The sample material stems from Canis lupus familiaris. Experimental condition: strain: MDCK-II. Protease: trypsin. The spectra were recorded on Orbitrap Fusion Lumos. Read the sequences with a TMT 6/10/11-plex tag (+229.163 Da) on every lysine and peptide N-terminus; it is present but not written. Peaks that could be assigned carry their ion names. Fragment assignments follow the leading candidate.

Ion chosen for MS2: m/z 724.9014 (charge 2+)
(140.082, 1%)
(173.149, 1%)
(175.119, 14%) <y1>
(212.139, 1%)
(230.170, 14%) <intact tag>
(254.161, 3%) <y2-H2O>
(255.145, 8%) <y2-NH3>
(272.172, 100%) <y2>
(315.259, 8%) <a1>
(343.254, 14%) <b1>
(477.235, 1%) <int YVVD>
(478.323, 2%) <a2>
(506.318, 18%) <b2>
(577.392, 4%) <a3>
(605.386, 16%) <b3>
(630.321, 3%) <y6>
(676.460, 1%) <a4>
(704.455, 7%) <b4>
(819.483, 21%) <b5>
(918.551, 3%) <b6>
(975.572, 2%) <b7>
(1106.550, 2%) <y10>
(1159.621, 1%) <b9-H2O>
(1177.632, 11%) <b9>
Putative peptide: IYVVDVGSDPR (high)
Chemical formula: C62[13C]4H106N15[15N]O20
Error: +0.6 ppm
Explained intensity: 99%
Source protein: Methanethiol oxidase (SELENBP1, A0A8C0SJE9)
Species: Canis lupus